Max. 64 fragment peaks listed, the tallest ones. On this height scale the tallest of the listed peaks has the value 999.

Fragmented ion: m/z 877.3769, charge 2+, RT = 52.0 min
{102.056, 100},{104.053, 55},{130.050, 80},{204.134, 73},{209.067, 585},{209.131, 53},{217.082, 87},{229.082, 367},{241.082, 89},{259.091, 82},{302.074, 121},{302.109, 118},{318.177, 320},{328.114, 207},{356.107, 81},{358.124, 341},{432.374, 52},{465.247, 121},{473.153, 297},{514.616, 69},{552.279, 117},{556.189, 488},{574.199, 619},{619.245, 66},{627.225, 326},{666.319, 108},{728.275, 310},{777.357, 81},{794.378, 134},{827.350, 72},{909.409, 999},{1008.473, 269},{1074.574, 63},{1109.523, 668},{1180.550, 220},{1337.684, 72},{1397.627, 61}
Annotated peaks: 204.134: y2, 318.177: y4, 465.247: y5, 552.279: y6, 666.319: y7, 794.378: y8, 909.409: y9, 1008.473: y10, 1109.523: y11, 1180.550: y12, 229.082: b2, 358.124: b3, 473.153: b4, 574.199: b5, 777.357: y8-NH3, 556.189: b5-H2O, 627.225: b6-H2O, 728.275: b7-H2O, 827.350: b8-H2O, 217.082: internal-DT, 241.082: internal-EE-H2O, 259.091: internal-EE, 102.056: imm. E
Call: [+42.0106]-GEEDTATVDQNSFGGGK (99%)
Modified residues: acetylation on the N-terminus | Chemical formula: C71H108N20O32 | Calculated mass: 1752.7439 Da | Taxon: Arabidopsis thaliana | Measured neutral mass: 1752.739 Da

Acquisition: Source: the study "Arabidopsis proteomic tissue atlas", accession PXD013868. The sample under study is from Arabidopsis thaliana. The sample: strain: Columbia-0; genotype: wild type. enzyme=trypsin. Fragmentation by HCD; spectra measured on Q Exactive HF.